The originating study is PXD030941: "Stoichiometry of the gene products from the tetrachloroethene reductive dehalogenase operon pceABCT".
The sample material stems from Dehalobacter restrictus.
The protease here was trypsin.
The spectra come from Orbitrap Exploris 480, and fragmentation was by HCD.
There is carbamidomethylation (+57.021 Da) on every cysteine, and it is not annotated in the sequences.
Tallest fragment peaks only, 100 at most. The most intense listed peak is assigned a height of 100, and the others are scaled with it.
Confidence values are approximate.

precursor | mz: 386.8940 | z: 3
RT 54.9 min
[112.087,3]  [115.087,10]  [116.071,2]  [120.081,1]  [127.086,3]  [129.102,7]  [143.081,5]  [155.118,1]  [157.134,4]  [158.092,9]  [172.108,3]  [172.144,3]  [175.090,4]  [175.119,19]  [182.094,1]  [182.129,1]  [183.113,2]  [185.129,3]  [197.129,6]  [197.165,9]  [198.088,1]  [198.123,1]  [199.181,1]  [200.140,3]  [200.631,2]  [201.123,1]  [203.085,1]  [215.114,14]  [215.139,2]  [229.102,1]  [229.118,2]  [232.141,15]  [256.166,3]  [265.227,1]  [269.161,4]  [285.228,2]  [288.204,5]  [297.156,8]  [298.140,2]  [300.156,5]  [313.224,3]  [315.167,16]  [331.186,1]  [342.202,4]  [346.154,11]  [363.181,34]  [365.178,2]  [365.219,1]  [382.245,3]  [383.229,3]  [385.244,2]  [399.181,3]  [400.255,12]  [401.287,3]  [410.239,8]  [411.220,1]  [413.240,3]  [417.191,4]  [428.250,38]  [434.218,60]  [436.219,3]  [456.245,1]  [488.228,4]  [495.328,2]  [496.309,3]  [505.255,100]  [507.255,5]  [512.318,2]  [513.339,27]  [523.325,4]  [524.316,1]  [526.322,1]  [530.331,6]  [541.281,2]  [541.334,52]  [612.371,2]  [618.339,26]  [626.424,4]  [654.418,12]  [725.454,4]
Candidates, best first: {"KADIIIAAMGR": "high, 99%"}
Modified residues: none
Molecular formula: C50H91N15O14S
Bond coverage: 9 of 10
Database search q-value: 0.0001
Source protein: Bifunctional protein FolD (folD, A0A857DF67)
Species: Dehalobacter restrictus
Residues whose order the peaks leave open: K1-A2
What each peak is: 112.087 = R-NH3 immonium, 115.087 = internal AA-CO, 143.081 = internal AA, 157.134 = internal IA-CO, 158.092 = y1-NH3, 172.144 = a2, 175.090 = internal AM-CO, 175.119 = y1, 182.094 = y3++, 182.129 = b2-H2O, 183.113 = b2-NH3, 185.129 = internal IA, 200.140 = b2, 201.123 = internal DI-CO, 203.085 = internal AM, 215.114 = y2-NH3, 229.118 = internal DI, 232.141 = y2, 256.166 = internal IAA, 297.156 = b3-H2O, 298.140 = b3-NH3, 300.156 = internal ADI, 315.167 = b3, 342.202 = internal DII, 346.154 = y3-NH3, 363.181 = y3, 400.255 = a4, 410.239 = b4-H2O, 411.220 = b4-NH3, 413.240 = internal ADII, 417.191 = y4-NH3, 428.250 = b4, 434.218 = y4, 488.228 = y5-NH3, 505.255 = y5, 513.339 = a5, 523.325 = b5-H2O, 541.334 = b5, 618.339 = y6, 626.424 = a6, 654.418 = b6, 725.454 = b7